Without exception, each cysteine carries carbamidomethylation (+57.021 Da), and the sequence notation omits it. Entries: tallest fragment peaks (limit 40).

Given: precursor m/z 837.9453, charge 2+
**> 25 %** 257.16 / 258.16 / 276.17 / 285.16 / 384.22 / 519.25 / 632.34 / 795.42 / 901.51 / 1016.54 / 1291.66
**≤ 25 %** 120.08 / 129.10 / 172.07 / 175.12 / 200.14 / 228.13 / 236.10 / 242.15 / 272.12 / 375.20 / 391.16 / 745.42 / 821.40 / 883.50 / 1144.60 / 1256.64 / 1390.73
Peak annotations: 120.08 -> F immonium, 172.07 -> b(2), 175.12 -> y(1), 242.15 -> internal-LGA, 257.16 -> a(3), 258.16 -> y(2)-H2O, 272.12 -> internal-DGV, 276.17 -> y(2), 285.16 -> b(3), 375.20 -> internal-VFQ, 384.22 -> b(4), 391.16 -> internal-FQD, 519.25 -> y(5), 632.34 -> y(6), 745.42 -> y(7), 883.50 -> y(9)-H2O, 901.51 -> y(9), 1016.54 -> y(10), 1144.60 -> y(11), 1291.66 -> y(12), 1390.73 -> y(13)
Rank 1: [+43.0058]-AGLVFQDGVILGADTR (very strong)
Modified residues: carbamylation on the N-terminus
Molecular formula: C73H119N21O24
Precursor mass error: +1.4 ppm
From protein: Proteasome subunit beta type-10 (PSMB10, P40306)
Organism: Homo sapiens
Precursor neutral mass: 1673.876 Da

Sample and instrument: Sampled organism(s): Homo sapiens. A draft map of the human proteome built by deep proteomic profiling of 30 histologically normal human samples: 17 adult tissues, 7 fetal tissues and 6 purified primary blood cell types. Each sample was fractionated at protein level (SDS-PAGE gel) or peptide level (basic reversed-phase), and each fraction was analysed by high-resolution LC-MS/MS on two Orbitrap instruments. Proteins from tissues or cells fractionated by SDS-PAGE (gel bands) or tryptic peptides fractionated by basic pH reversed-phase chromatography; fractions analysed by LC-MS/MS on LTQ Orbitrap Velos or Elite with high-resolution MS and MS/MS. Sample conditions: clinical group: histologically normal; time: adult; material: monocytes; extract: basic reversed-phase peptide fractionation; method: basic reversed-phase fractionation, LTQ Orbitrap Elite; fraction: 23. Fragmentation mode: HCD.